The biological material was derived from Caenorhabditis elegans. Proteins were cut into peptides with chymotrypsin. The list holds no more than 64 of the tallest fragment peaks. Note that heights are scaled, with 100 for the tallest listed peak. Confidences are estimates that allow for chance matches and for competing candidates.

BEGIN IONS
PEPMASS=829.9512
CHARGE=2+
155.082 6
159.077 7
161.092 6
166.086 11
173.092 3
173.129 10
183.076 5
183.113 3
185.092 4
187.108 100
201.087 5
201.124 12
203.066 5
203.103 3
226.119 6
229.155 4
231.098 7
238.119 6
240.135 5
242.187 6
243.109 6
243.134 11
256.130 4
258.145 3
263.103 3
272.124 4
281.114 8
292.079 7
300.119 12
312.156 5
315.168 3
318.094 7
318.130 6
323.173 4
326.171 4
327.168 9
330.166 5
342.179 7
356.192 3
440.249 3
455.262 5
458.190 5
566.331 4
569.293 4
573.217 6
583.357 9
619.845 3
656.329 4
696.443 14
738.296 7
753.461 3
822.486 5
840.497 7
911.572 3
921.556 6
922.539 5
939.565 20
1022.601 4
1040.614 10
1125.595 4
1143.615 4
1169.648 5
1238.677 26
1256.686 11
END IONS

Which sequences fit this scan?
{"LKVNQIGSVTESIEAA": "high, 99%"}

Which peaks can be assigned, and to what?
1238.677 is b12-H2O, 939.565 is b9, 696.443 is b6, 300.119 is int TES-H2O, 1256.686 is b12, 1040.614 is b10, 583.357 is b5, 840.497 is b8, 342.179 is int VNQ, 161.092 is y2, 242.187 is b2, 921.556 is b9-H2O, 318.130 is int TES, 822.486 is b8-H2O, 312.156 is int VTE-H2O, 455.262 is int VNQI, 330.166 is int VTE, 1169.648 is b11, 922.539 is b9-NH3, 240.135 is int IGS-H2O, 566.331 is b5-NH3, 272.124 is y3-H2O, 1022.601 is b10-H2O, 753.461 is b7, 258.145 is int IGS, 619.845 is b12-H2O 2+, 356.192 is int NQI, 911.572 is a9

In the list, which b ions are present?
b2, b5, b6, b7, b8, b9, b10, b11 and b12.

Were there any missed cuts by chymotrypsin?
Uncut after L1; total 1.